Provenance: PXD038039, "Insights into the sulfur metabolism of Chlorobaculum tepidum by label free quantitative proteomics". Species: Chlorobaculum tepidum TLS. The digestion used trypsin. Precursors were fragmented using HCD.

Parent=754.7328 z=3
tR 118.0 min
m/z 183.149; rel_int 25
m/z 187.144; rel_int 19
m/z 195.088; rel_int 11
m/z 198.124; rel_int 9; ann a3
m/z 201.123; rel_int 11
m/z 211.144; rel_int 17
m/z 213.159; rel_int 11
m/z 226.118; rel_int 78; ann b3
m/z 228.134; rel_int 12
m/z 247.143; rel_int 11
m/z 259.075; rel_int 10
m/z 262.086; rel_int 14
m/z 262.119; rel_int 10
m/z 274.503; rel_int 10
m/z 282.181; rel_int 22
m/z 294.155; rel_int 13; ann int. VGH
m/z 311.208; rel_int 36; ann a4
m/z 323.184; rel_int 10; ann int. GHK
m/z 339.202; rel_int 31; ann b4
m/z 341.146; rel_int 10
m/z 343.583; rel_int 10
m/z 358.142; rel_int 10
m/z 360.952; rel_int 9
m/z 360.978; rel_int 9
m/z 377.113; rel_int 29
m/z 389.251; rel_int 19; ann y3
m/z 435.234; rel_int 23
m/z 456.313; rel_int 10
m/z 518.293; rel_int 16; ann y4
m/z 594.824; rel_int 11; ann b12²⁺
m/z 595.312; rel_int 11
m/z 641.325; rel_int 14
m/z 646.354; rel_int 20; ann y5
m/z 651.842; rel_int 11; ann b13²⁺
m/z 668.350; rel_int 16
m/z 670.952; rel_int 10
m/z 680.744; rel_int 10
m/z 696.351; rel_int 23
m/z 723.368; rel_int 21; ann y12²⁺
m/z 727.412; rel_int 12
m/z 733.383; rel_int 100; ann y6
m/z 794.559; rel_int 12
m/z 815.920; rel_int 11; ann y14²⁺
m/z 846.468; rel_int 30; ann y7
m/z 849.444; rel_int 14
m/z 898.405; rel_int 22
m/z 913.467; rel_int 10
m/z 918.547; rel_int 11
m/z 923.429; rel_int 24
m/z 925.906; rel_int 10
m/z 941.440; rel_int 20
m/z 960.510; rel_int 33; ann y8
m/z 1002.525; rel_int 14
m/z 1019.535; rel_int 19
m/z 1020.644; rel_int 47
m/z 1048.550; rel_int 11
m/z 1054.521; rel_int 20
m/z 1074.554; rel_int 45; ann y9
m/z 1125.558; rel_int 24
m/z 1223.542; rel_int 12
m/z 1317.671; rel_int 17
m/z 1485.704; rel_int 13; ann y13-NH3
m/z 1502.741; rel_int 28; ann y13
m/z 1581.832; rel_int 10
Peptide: PGAIVGHKGEEINNLSQELTR (very strong)
PTMs: none
Precursor mass error: +0.1 ppm
Share of listed intensity explained: 44%
Cleavages seen: 12 of 20
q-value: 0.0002
Residues whose order the peaks leave open: P1-A3, V5-H7, E10-I12, L19-R21